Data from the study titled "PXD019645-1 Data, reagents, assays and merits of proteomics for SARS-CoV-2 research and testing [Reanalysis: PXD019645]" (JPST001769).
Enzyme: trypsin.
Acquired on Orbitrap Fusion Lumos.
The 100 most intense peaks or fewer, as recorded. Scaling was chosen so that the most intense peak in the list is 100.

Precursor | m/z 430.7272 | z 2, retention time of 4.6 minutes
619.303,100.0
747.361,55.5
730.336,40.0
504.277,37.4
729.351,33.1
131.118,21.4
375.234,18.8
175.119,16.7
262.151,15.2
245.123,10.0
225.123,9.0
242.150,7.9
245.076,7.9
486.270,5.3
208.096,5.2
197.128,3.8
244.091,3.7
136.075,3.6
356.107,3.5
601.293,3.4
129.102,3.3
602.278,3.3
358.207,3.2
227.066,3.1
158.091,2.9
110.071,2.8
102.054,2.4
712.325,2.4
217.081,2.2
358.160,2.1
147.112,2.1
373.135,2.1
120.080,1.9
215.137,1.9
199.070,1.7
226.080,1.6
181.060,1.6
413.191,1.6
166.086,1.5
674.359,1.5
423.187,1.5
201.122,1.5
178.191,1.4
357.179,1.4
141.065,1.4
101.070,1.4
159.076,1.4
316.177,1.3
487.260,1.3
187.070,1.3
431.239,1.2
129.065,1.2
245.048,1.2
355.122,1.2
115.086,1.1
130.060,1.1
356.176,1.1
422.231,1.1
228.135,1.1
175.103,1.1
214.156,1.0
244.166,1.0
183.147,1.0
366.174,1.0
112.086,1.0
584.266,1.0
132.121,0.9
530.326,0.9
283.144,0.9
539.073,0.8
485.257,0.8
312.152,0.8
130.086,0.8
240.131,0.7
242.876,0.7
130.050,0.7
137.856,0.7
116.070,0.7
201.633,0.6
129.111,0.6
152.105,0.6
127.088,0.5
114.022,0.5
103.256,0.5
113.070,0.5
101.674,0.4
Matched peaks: 175.119 (y1+) | 262.151 (y2+) | 375.234 (y3+) | 504.277 (y4+) | 619.303 (y5+) | 747.361 (y6+) | 242.150 (b2+) | 357.179 (b3+) | 158.091 (y1-NH3+) | 245.123 (y2-NH3+) | 358.207 (y3-NH3+) | 486.270 (y4-H2O+) | 601.293 (y5-H2O+) | 602.278 (y5-NH3+) | 729.351 (y6-H2O+) | 730.336 (y6-NH3+) | 225.123 (b2-NH3+) | 214.156 (a2+) | 201.122 (int(LS)) | 217.081 (int(DE-CO)) | 227.066 (int(DE-H2O)) | 244.091 (int(QD)) | 245.076 (int(DE)) | 355.122 (int(QDE-H2O)) | 358.160 (int(DEL)) | 373.135 (int(QDE)) | 101.070 (Q immonium) | 102.054 (E immonium) | 112.086 (R-NH3 immonium)
Assignment: IQDELSR
Estimated confidence: 80%
Runners-up: LQDELSR, probability 20%
Mass alone cannot separate the I and L versions.
Neutral mass: 859.440 Da